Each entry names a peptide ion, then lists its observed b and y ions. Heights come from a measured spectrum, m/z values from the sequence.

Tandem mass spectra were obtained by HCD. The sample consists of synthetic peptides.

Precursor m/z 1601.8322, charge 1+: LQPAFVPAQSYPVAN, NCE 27
> 242.150 = 4 [b2]
> 400.219 = 41 [y4]
> 410.240 = 5 [b4]
> 557.308 = 8 [b5]
> 563.282 = 13 [y5]
> 650.314 = 3 [y6]
> 656.377 = 44 [b6]
> 753.429 = 2 [b7]
> 778.373 = 4 [y7]
> 824.466 = 5 [b8]
> 946.463 = 100 [y9]
> 952.525 = 13 [b9]
> 1039.557 = 8 [b10]
> 1045.531 = 10 [y10]
> 1192.600 = 2 [y11]
> 1202.620 = 21 [b11]
> 1299.673 = 1 [b12]
> 1360.690 = 29 [y13]
> 1398.742 = 3 [b13]
> 1469.779 = 4 [b14]

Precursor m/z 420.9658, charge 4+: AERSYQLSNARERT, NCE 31
> 201.087 = 11 [b2]
> 276.167 = 2 [y2]
> 304.145 = 2 [b5(2+)]
> 316.677 = 2 [y5(2+)]
> 357.188 = 5 [b3]
> 368.175 = 3 [b6(2+)]
> 373.699 = 11 [y6(2+)]
> 417.215 = 83 [y7(2+)]
> 426.218 = 4 [b11(3+)]
> 444.220 = 10 [b4]
> 473.757 = 100 [y8(2+)]
> 494.259 = 43 [y12(3+)]
> 537.273 = 29 [y13(3+)]
> 537.786 = 23 [y9(2+)]
> 607.283 = 19 [b5]
> 735.342 = 15 [b6]

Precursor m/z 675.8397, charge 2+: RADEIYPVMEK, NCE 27
> 147.113 = 50 [y1]
> 276.155 = 50 [y2]
> 343.172 = 33 [b3]
> 407.196 = 50 [y3]
> 423.211 = 33 [b7(2+)]
> 585.299 = 33 [b5]
> 603.317 = 50 [y5]
> 748.362 = 100 [b6]
> 944.484 = 100 [b8]
> 1075.524 = 67 [b9]
> 1204.567 = 50 [b10]

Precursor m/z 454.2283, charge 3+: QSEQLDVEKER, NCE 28
> 175.119 = 14 [y1]
> 216.098 = 4 [b2]
> 216.632 = 6 [y3(2+)]
> 281.153 = 8 [y4(2+)]
> 304.162 = 15 [y2]
> 330.687 = 54 [y5(2+)]
> 345.140 = 14 [b3]
> 388.201 = 67 [y6(2+)]
> 432.257 = 36 [y3]
> 444.743 = 100 [y7(2+)]
> 473.199 = 2 [b4]
> 508.772 = 33 [y8(2+)]
> 561.299 = 58 [y4]
> 573.293 = 28 [y9(2+)]
> 616.810 = 31 [y10(2+)]
> 660.367 = 28 [y5]
> 701.310 = 2 [b6]
> 775.394 = 35 [y6]
> 888.479 = 12 [y7]
> 1016.537 = 2 [y8]